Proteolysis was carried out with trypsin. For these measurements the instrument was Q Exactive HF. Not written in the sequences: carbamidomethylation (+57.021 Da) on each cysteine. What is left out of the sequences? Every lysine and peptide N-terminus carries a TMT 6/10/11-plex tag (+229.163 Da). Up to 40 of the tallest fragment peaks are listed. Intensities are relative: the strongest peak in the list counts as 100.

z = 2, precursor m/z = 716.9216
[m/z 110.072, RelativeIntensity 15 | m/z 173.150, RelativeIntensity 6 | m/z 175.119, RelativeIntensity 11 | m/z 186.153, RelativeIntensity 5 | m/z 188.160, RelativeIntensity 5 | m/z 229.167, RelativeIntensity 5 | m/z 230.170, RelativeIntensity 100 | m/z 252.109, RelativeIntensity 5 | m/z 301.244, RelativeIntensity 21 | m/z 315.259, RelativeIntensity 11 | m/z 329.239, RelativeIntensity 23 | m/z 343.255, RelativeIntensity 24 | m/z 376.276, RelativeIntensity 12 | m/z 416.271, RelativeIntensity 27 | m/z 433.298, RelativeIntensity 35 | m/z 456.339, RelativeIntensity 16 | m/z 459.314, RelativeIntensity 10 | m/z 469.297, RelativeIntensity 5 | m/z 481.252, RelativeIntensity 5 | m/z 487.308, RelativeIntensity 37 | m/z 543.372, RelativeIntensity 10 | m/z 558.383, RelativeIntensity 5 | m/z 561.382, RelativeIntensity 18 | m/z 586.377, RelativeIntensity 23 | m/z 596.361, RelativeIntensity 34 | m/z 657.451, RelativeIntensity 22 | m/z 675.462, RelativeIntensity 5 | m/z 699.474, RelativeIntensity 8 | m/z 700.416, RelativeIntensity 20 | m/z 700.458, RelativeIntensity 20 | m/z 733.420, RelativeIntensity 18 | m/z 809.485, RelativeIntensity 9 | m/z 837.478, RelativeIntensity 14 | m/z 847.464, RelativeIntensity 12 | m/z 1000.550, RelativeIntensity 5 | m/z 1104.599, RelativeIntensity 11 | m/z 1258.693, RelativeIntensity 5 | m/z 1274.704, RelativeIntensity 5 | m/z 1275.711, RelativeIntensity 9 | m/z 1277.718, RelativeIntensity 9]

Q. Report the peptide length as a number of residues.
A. It has 9 residues.

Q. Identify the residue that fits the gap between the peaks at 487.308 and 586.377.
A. A difference of 99.069 is observed; it matches valine (V), residue mass 99.068.

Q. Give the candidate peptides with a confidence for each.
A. VSAVNHYGK
Match confidence: 0.99

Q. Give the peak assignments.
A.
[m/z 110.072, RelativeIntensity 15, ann imm H | m/z 173.150, RelativeIntensity 6, ann unknown | m/z 175.119, RelativeIntensity 11, ann unknown | m/z 186.153, RelativeIntensity 5, ann unknown | m/z 188.160, RelativeIntensity 5, ann unknown | m/z 229.167, RelativeIntensity 5, ann unknown | m/z 230.170, RelativeIntensity 100, ann tag ion | m/z 252.109, RelativeIntensity 5, ann NH internal | m/z 301.244, RelativeIntensity 21, ann a1 | m/z 315.259, RelativeIntensity 11, ann unknown | m/z 329.239, RelativeIntensity 23, ann b1 | m/z 343.255, RelativeIntensity 24, ann unknown | m/z 376.276, RelativeIntensity 12, ann y1 | m/z 416.271, RelativeIntensity 27, ann b2 | m/z 433.298, RelativeIntensity 35, ann y2 | m/z 456.339, RelativeIntensity 16, ann unknown | m/z 459.314, RelativeIntensity 10, ann a3 | m/z 469.297, RelativeIntensity 5, ann b3-H2O | m/z 481.252, RelativeIntensity 5, ann unknown | m/z 487.308, RelativeIntensity 37, ann b3 | m/z 543.372, RelativeIntensity 10, ann unknown | m/z 558.383, RelativeIntensity 5, ann a4 | m/z 561.382, RelativeIntensity 18, ann unknown | m/z 586.377, RelativeIntensity 23, ann b4 | m/z 596.361, RelativeIntensity 34, ann y3 | m/z 657.451, RelativeIntensity 22, ann unknown | m/z 675.462, RelativeIntensity 5, ann unknown | m/z 699.474, RelativeIntensity 8, ann unknown | m/z 700.416, RelativeIntensity 20, ann b5 | m/z 700.458, RelativeIntensity 20, ann unknown | m/z 733.420, RelativeIntensity 18, ann y4 | m/z 809.485, RelativeIntensity 9, ann a6 | m/z 837.478, RelativeIntensity 14, ann b6 | m/z 847.464, RelativeIntensity 12, ann y5 | m/z 1000.550, RelativeIntensity 5, ann b7 | m/z 1104.599, RelativeIntensity 11, ann y8 | m/z 1258.693, RelativeIntensity 5, ann unknown | m/z 1274.704, RelativeIntensity 5, ann unknown | m/z 1275.711, RelativeIntensity 9, ann unknown | m/z 1277.718, RelativeIntensity 9, ann unknown]

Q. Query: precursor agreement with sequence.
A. The calculated m/z comes out at 716.9193, for an error of +3.2 ppm.

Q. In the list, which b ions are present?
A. b1, b2, b3, b4, b5, b6 and b7.

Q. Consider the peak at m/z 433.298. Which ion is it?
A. The m/z 433.298 peak is y2, meaning the last 2 residues (GK), charge 1+.